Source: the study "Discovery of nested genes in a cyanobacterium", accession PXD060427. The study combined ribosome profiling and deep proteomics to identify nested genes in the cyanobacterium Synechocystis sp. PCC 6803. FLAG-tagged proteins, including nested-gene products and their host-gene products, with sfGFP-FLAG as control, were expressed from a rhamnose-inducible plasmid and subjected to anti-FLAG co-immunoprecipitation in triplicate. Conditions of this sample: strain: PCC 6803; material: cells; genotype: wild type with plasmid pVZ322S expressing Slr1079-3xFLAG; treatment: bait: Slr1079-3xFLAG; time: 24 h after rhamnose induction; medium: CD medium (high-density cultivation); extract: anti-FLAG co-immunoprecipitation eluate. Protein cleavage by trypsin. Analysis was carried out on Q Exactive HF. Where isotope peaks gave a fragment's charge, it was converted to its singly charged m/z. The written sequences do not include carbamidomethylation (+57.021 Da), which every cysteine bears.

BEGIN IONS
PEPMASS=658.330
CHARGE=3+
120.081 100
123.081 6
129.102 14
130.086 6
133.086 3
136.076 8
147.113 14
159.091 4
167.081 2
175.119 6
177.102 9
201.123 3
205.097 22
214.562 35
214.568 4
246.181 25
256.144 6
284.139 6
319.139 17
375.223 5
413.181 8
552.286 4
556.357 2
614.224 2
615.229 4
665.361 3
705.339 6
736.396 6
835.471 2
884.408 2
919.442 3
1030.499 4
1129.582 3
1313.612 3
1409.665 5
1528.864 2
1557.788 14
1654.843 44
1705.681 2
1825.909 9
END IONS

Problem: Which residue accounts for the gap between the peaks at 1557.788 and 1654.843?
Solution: Measured gap 97.055 versus residue mass 97.053: a match to proline (P).

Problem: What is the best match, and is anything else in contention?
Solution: FGNPWEIPRADESVEVK - near certain

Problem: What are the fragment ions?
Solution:
120.081 immonium F
129.102 y1-H2O
130.086 y1-NH3
147.113 y1
159.091 immonium W
177.102 a2
205.097 b2
246.181 y2
256.144 internal PW-CO
284.139 internal PW
319.139 b3
375.223 y3
413.181 internal PWE
552.286 y14³⁺
1129.582 y10
1557.788 y13
1654.843 y14
1825.909 y16